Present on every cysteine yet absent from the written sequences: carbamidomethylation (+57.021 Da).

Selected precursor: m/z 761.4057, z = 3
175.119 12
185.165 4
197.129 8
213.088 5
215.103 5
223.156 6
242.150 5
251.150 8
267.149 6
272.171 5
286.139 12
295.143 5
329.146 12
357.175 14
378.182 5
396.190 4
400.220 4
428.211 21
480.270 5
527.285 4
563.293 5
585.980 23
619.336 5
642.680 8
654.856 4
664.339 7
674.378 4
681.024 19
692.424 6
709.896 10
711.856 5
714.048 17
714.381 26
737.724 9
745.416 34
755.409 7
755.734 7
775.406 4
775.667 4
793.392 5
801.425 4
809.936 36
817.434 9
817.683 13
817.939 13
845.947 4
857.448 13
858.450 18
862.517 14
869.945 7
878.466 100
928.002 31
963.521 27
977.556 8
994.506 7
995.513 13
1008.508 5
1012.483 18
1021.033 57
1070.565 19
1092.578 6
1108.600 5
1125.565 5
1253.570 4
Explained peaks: 878.466 (y16(2+)); 1021.033 (y19(2+)); 809.936 (y15(2+)); 745.416 (y14(2+)); 928.002 (y17(2+)); 963.521 (y18(2+)); 714.381 (y20(3+) M+1); 428.211 (b5); 1070.565 (y20(2+)); 681.024 (y19(3+)); 714.048 (y20(3+)); 357.175 (b4); 175.119 (y1); 286.139 (int(AVD)); 709.896 (y13(2+)); 737.724 (y21(3+)); 251.150 (int(LH)); 977.556 (y9); 869.945 (y16-17(2+)); 755.734 (p-17(3+)); 755.409 (p-18(3+)); 664.339 (b7); 223.156 (int(LH-28)); 692.424 (y6); 1092.578 (y10); 215.103 (int(VD)); 793.392 (b8); 480.270 (y4); 242.150 (b3); 272.171 (y2); 674.378 (y12(2+)); 400.220 (a5); 527.285 (b6); 801.425 (y15-17(2+))
Candidate peptides: {"AAVDAVHEAAVRDGVEVLHAPR": 0.99}
Mods: none
Monoisotopic mass: 2281.1927 Da
Precursor mass error: +1.1 ppm
Intensity explained: 69%
Backbone bonds with an ion: 16 of 21
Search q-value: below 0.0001
Protein: Glyoxalase family protein (FRAAL1293, Q0RR68)
Location: 76-97
Measured neutral mass: 2281.195 Da
Order not shown by the fragments: V11-R12, G14-E16, V17-L18, H19-A20

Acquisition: Sample origin: Frankia alni ACN14a. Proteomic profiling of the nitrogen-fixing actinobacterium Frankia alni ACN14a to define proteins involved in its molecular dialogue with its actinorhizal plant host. Experimental condition: strain: ACN14a. The enzyme used for digestion was trypsin. Instrument of acquisition: Q Exactive.